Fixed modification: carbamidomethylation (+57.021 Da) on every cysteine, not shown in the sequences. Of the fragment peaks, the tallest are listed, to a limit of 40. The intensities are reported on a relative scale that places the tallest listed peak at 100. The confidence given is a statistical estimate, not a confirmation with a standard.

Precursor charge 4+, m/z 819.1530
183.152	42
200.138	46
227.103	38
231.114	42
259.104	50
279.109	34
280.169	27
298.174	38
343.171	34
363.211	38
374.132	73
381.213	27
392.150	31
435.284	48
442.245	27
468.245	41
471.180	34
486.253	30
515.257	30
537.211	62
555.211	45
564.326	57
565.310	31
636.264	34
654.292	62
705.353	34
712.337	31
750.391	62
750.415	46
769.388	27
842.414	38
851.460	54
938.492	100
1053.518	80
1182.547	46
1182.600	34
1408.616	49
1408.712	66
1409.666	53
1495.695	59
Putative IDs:
1. EFDYVINDLTAVPISTSPEEDSTWEFLR [90%]
Calculated mass: 3272.5401 Da | Bond coverage: 7 of 27 | Protein match: Spermine synthase (SMS, P52788) | Measured neutral mass: 3272.583 Da
Fragment matches: 259.10 [b2-H2O], 374.13 [b3-H2O], 392.15 [b3], 555.21 [b4], 636.26 [b5-H2O], 750.39 [y5], 1053.52 [y8], 1182.55 [y9], 1408.62 [y11], 1495.70 [y12]

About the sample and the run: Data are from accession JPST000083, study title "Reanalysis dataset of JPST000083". Organism of origin: Homo sapiens. Experimental condition: strain: 414C2 induced pluripotent stem cell line; material: cells. Protease used: trypsin. Which instrument? TripleTOF 5600.